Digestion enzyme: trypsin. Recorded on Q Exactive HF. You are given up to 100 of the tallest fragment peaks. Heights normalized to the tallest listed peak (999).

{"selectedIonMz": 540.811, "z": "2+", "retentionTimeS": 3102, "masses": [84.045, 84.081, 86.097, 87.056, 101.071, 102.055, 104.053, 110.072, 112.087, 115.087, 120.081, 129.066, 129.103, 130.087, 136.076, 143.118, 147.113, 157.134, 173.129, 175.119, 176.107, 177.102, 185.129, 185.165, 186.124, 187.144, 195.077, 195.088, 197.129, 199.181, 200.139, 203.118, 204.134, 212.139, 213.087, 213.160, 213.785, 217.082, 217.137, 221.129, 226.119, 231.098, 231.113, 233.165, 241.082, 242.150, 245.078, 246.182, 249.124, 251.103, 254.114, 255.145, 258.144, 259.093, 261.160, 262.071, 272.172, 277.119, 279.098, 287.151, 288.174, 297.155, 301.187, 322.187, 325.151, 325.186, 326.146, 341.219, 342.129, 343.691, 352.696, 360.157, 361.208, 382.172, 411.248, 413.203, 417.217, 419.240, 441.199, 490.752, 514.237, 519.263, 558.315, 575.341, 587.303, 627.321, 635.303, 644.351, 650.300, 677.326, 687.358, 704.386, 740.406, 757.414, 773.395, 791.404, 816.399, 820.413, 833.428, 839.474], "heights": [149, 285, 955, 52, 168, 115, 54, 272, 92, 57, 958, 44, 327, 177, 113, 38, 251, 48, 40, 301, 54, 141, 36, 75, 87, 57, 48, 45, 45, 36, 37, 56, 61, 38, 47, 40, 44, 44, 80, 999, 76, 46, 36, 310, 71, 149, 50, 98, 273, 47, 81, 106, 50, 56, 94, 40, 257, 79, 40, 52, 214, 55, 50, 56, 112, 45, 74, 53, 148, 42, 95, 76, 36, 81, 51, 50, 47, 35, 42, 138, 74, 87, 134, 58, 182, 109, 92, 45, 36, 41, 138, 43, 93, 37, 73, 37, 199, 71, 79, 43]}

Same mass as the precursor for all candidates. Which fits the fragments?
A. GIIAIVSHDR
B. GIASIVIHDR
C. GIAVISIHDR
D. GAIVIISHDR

Selected: D, GAIVIISHDR. b and y ions with a match: 2 for A, 3 for B, 6 for C and 8 for D.

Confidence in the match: very high, 99%
Peak identities:
86.10  imm. L/I
101.07  a2
110.07  imm. H
112.09  imm. R-NH3
129.07  b2
175.12  y1
242.15  b3
341.22  b4
514.24  y4
627.32  y5
740.41  y6
839.47  y7